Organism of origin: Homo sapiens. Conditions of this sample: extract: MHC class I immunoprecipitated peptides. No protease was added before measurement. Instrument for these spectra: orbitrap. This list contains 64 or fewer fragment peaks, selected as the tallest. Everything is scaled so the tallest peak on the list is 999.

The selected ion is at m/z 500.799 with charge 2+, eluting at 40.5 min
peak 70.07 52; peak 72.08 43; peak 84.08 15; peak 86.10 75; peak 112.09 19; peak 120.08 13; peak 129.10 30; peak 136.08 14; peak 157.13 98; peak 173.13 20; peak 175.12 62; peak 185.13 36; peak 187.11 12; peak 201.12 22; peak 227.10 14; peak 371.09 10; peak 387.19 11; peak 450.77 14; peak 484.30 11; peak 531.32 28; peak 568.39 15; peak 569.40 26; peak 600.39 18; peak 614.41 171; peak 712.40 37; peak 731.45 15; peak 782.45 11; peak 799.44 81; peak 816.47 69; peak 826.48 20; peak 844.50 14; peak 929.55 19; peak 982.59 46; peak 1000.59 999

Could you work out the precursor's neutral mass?
It is 999.583 Da, since (m/z − 1.00728) × 2 gives that value.

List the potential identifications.
AISDLAVRR (confidence 98%)

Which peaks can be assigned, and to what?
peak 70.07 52 unknown; peak 72.08 43 Imm-V; peak 84.08 15 unknown; peak 86.10 75 Imm-L/I; peak 112.09 19 Imm-R-NH3; peak 120.08 13 unknown; peak 129.10 30 unknown; peak 136.08 14 unknown; peak 157.13 98 a2; peak 173.13 20 unknown; peak 175.12 62 y1; peak 185.13 36 b2; peak 187.11 12 unknown; peak 201.12 22 unknown; peak 227.10 14 unknown; peak 371.09 10 unknown; peak 387.19 11 b4; peak 450.77 14 unknown; peak 484.30 11 y4-NH3; peak 531.32 28 unknown; peak 568.39 15 unknown; peak 569.40 26 unknown; peak 600.39 18 unknown; peak 614.41 171 y5; peak 712.40 37 y6-NH3; peak 731.45 15 unknown; peak 782.45 11 unknown; peak 799.44 81 y7-NH3; peak 816.47 69 y7; peak 826.48 20 b8; peak 844.50 14 unknown; peak 929.55 19 y8; peak 982.59 46 unknown; peak 1000.59 999 p

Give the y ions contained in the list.
y1, y5, y7 and y8.

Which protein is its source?
Microtubule-associated serine/threonine-protein kinase 2 (MAST2, Q6P0Q8), residues 1017 to 1025.

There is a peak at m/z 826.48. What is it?
mz=826.48; ion=b8; description=the first 8 residues (AISDLAVR), charge 1+

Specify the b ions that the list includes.
b2, b4 and b8.